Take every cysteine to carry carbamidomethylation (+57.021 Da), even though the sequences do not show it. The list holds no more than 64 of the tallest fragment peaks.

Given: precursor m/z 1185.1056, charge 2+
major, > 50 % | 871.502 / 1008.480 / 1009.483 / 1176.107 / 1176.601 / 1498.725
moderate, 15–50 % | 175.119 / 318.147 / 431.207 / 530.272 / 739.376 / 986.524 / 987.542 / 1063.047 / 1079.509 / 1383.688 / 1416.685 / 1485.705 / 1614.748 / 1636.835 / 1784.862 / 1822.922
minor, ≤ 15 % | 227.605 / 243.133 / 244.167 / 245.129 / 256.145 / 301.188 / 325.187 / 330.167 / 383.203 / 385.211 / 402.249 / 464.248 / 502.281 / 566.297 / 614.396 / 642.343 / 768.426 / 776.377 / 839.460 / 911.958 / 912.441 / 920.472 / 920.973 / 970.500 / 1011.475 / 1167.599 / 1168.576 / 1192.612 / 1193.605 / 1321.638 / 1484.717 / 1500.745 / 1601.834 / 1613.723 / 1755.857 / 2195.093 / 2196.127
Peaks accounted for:
  175.119 y1 +R
  402.249 y3 +LN
  614.396 y5 +LV
  871.502 y8 +GAE
  986.524 y9 +D
  1416.685 y13
  920.472 y17++
  1063.047 y19++ +WV
  245.129 b2 +FP
  431.207 b3 +W
  530.272 b4 +V
  1383.688 b12
  1498.725 b13 +D
  2195.093 b20
  1822.922 y17-NH3
  911.958 y17-NH3++
  502.281 a4
  1176.107 p-H2O++
  1176.601 p-NH3++
  243.133 internal EL
  920.973 y17++ iso1
Suggested sequence: FPWVPGIRPMSDDGAELVLNR
Confidence: 0.90
Not ruled out: -
Modifications: none; Molecular formula: C107H165N29O30S; Calculated monoisotopic mass: 2368.1998 Da; Explained intensity: 53%; Cleavages seen: 9 of 20; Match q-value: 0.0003; Source protein: Peptidase, M20 (Glutamate carboxypeptidase) family (MXAN_0543, Q1DEW1); Taxon: Myxococcus xanthus; Stretches of unproven order: F1-P2, P5-R8, P9-D12, G14-E16, L17-V18, L19-N20
Probable co-eluting peptide: AALESLGLEYELAPGDGAFYGPK, charge 2, m/z 1184.59; its peaks: y2 244.167, y3 301.188, b4 385.211, y4 464.248, b7 642.343, y7 739.376, y10 1008.480, y11 1079.509, y13 1321.638

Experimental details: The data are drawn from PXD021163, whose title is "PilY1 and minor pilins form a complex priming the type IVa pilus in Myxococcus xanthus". Sample: Myxococcus xanthus DK 1622. The protein sample was treated with trypsin for digestion. Instrument of acquisition: Q Exactive.